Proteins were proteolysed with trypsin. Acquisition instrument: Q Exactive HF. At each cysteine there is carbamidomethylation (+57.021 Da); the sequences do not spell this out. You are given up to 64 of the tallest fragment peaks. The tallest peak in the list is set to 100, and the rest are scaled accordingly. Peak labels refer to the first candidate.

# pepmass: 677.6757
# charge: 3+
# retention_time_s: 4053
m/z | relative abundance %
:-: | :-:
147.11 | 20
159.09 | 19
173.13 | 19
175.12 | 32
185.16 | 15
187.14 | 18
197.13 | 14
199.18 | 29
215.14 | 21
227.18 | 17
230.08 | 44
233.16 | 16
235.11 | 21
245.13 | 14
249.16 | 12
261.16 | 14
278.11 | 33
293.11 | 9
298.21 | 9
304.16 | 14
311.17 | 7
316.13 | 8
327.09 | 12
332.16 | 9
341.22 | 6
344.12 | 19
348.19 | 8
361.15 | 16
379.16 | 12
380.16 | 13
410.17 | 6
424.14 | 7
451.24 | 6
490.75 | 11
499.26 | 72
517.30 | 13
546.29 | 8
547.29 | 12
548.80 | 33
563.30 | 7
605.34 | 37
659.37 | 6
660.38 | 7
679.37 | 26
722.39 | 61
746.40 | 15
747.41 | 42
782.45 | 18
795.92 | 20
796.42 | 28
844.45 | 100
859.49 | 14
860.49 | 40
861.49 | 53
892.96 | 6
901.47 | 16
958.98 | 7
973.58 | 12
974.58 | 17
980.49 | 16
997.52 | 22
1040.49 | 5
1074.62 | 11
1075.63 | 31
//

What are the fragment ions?
m/z 844.45: y14++
m/z 499.26: y8++
m/z 722.39: y12++
m/z 230.08: b2+
m/z 605.34: y10++
m/z 548.80: y9++
m/z 175.12: y1+
m/z 796.42: y13++ M+1
m/z 997.52: y8+
m/z 235.11: int. FS
m/z 795.92: y13++
m/z 344.12: b3+
m/z 233.16: int. FL-CO
m/z 980.49: y8-NH3+
m/z 901.47: y15++
m/z 197.13: int. VP
m/z 261.16: int. FL
m/z 245.13: int. PF
m/z 327.09: b3-NH3+
m/z 490.75: y8-NH3++
m/z 332.16: int. PFS
m/z 316.13: a3+
m/z 348.19: int. SFL
m/z 424.14: b4-NH3+
m/z 958.98: y16++
m/z 563.30: y14+++
m/z 892.96: y15-NH3++

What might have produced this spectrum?
NN[Deamidated]NPFSFLVPPQESQRR
ID confidence: 0.85
Alternatives: N[Deamidated]NNPFSFLVPPQESQRR (0.15)
Localization is not certain.